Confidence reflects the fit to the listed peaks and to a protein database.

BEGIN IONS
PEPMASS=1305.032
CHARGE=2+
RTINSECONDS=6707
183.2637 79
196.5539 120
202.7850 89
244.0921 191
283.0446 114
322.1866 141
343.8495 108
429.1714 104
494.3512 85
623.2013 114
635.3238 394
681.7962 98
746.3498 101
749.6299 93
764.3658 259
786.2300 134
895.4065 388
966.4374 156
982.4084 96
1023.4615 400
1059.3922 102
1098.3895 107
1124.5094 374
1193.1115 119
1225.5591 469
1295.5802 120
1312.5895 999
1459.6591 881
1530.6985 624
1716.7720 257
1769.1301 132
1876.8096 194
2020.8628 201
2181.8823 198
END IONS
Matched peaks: y2 +FR = 322.1866 | y5 +GQQ = 635.3238 | y6 +E = 764.3658 | y7 +M = 895.4065 | y8 +A = 966.4374 | y9 +G = 1023.4615 | y10 +T = 1124.5094 | y11 +T = 1225.5591 | y12 +S = 1312.5895 | y13 +F = 1459.6591 | y14 +A = 1530.6985 | y15 +W = 1716.7720 | y16 +C[Carbamidomethyl] = 1876.8096 | y18 +GS = 2020.8628 | b2 +DQ = 244.0921 | b4 +GQ = 429.1714 | y6-H2O = 746.3498
Likeliest peptide: DQGQC[Carbamidomethyl]GSC[Carbamidomethyl]WAFSTTGAMEGQQFR
Match probability: 99%
Mods: carbamidomethylation on C5 and carbamidomethylation on C8; Explained intensity: 76%; Cleavages seen: 16 of 22; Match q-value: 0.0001; Order taken from the database: D1-Q2, G3-Q4, G6-S7, G19-Q21, F22-R23

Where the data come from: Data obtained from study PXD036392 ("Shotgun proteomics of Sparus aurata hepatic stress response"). organism=Sparus aurata. The sample: material: liver; trial: net handling; time: 45 days. Digestion: trypsin. Instrument for these spectra: Q Exactive.